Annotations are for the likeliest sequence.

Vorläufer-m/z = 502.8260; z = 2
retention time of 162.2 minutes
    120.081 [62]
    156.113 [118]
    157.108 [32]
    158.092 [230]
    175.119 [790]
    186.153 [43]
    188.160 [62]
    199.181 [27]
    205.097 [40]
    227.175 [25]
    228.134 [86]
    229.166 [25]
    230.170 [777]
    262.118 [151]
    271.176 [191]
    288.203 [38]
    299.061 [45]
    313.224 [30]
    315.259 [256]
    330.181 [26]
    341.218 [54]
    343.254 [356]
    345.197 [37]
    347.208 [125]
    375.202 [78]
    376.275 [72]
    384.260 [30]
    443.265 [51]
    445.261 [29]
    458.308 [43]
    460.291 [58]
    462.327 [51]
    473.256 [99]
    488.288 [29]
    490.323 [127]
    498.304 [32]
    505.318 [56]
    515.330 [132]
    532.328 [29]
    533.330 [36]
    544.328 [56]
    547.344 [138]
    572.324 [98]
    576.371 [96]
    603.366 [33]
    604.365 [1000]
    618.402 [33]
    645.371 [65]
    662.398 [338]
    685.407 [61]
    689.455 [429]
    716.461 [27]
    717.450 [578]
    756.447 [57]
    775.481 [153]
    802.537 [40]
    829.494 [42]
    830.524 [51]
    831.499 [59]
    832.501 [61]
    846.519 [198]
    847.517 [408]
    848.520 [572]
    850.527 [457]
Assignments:
604.365  b4
175.119  y1
230.170  intact tag
717.450  b5
689.455  a5
343.254  b1
662.398  y6
315.259  a1
158.092  y1-17
271.176  y2-17
262.118  int. FGG
547.344  b3
515.330  y5
490.323  b2
576.371  a4
228.134  int. GGL
375.202  int. FGGL
645.371  y6-17
120.081  immonium F
341.218  int. GGLL
462.327  a2
458.308  y4
205.097  int. FG
288.203  y2
498.304  y5-17
157.108  y1-18
384.260  y3-17
199.181  int. LL-28
227.175  int. LL
Top candidate: (tmt)-LFGGLLR, very strong
Formula: C45[13C]4H82N11[15N]O10
Precursor error: -0.7 ppm
Explained intensity: 65%
Protein: Cartilage-associated protein (CRTAP, O75718)
Species: Homo sapiens
Measured neutral mass: 1003.637 Da
Order not shown by the fragments: none

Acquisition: The sample comes from Homo sapiens. Recorded for this sample: material: lung tissue; clinical group: never-smoker lung adenocarcinoma without EGFR or ALK alteration; extract: tryptic peptides, high-pH reversed-phase fraction, global proteome; fraction: 8. Proteins were cut into peptides with trypsin. Fragmentation was carried out by HCD, with Q Exactive as the instrument.